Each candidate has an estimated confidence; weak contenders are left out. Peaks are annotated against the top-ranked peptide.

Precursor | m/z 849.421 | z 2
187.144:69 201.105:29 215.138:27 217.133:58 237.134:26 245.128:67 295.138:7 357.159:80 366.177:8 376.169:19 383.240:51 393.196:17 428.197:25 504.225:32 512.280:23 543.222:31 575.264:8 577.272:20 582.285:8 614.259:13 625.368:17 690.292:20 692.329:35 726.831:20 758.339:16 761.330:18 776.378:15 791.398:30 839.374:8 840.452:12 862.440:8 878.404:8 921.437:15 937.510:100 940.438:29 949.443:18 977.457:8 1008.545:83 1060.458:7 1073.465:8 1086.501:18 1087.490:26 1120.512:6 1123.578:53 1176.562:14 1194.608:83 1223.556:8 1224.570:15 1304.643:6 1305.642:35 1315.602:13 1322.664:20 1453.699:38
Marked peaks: y3 +HVK (383.240), y4 +E (512.280), y5 +L (625.368), y7 +SQ (840.452), y8 +P (937.510), y9 +A (1008.545), y10 +D (1123.578), y11 +A (1194.608), y12 +Q (1322.664), y13 +M (1453.699), b2 +FP (245.128), b3 +M (376.169), b4 +Q (504.225), b5 +A (575.264), b6 +D (690.292), b7 +A (761.330), b10 +PSQ (1073.465), b12 +LE (1315.602), b13++ +H (726.831), b14++ +V (776.378), y12-H2O (1304.643), y12-NH3 (1305.642), a2 (217.133), int HV (237.134), int PMQ (357.159), int EHV (366.177), int PMQA (428.197), int PMQAD (543.222), int PMQADA (614.259)
Matches:
* FPMQADAPSQLEHVK, probability 98%
Elemental formula: C75H116N20O23S
Monoisotopic mass: 1696.8243 Da
Explained intensity: 69%
Termini: one end was not made by the enzyme

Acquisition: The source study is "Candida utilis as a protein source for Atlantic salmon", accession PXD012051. Organism of origin: Salmo salar. Atlantic salmon were fed a fishmeal control diet or diets with soybean meal and/or Candida utilis yeast to study distal intestine responses and plasma proteome changes. Plasma from four fish per diet (fishmeal, soybean meal, soybean meal plus 200 g/kg C. utilis, fishmeal plus 200 g/kg C. utilis) was sampled after 30 days of feeding and analysed by label-free proteomics. Recorded for this sample: material: blood plasma. Digestion of the proteins employed trypsin. MS/MS acquired on Q Exactive.